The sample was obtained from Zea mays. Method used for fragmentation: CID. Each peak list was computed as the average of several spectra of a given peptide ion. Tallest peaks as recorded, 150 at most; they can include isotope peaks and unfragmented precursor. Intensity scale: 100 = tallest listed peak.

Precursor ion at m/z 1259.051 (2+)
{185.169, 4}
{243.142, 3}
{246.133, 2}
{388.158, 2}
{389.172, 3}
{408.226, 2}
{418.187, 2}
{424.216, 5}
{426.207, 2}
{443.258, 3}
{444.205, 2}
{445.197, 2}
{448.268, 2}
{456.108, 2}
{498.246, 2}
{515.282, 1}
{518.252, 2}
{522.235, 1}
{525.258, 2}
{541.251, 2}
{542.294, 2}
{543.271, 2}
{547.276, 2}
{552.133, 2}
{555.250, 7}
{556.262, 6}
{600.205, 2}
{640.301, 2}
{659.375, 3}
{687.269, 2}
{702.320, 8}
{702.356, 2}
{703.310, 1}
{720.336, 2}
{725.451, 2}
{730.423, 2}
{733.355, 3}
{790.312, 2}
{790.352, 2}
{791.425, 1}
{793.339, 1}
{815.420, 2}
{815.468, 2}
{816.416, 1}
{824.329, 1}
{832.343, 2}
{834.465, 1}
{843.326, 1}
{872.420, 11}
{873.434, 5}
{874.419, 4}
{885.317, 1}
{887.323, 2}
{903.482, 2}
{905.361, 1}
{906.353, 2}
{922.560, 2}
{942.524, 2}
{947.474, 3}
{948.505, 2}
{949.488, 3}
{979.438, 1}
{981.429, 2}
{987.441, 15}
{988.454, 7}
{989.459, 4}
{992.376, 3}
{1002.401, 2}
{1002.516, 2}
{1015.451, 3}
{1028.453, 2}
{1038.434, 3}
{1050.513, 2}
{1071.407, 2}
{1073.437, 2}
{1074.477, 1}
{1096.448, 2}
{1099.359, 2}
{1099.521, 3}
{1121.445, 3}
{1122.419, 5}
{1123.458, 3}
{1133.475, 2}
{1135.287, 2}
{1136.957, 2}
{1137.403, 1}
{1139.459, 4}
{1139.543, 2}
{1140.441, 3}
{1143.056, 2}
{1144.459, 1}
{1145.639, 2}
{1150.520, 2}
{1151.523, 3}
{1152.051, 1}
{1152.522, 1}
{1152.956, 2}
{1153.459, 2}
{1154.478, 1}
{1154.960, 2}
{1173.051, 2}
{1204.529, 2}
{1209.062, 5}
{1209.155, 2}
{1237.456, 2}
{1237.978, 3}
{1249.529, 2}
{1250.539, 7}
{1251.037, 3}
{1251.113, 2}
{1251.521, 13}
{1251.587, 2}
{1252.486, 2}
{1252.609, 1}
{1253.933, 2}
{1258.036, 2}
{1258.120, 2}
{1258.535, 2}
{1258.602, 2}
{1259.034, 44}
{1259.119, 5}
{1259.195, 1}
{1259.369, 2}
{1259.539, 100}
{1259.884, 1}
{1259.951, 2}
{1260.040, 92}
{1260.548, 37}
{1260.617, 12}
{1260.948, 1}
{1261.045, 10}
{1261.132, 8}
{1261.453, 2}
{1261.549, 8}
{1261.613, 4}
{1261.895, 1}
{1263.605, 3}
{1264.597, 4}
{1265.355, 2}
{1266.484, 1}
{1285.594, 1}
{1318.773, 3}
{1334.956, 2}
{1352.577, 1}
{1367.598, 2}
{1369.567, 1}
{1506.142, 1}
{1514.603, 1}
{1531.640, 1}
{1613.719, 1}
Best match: LVDNTC[+57.0215]SDSFDLYN[+0.9840]GLFMYNK [high]
Chemical formula: C111H161N25O38S2 | Calculated mass: 2516.0876 Da | Share of listed intensity explained: 26% | Cleavages seen: 16 of 20
Annotated peaks:
* 185.169 = a2
* 243.142 = y2-H2O
* 424.216 = y3
* 515.282 = a5
* 525.258 = b5-H2O
* 543.271 = b5
* 555.250 = y4
* 702.320 = y5
* 703.310 = b6
* 790.352 = b7
* 815.420 = y6
* 816.416 = y6 13C
* 872.420 = y7
* 873.434 = y7 13C
* 887.323 = b8-H2O
* 905.361 = b8
* 987.441 = y8
* 988.454 = y8 13C
* 989.459 = y8 13C2
* 992.376 = b9
* 1038.434 = y17²⁺
* 1121.445 = b10-H2O
* 1122.419 = b10-NH3
* 1133.475 = y9-NH3
* 1139.459 = b10
* 1144.459 = y19-NH3²⁺
* 1150.520 = y9
* 1152.956 = y19²⁺
* 1153.459 = y19²⁺ 13C
* 1237.456 = b11-NH3
* 1250.539 = prec-NH3²⁺
* 1251.037 = prec-NH3²⁺ 13C
* 1259.034 = prec²⁺
* 1263.605 = y10
* 1367.598 = b12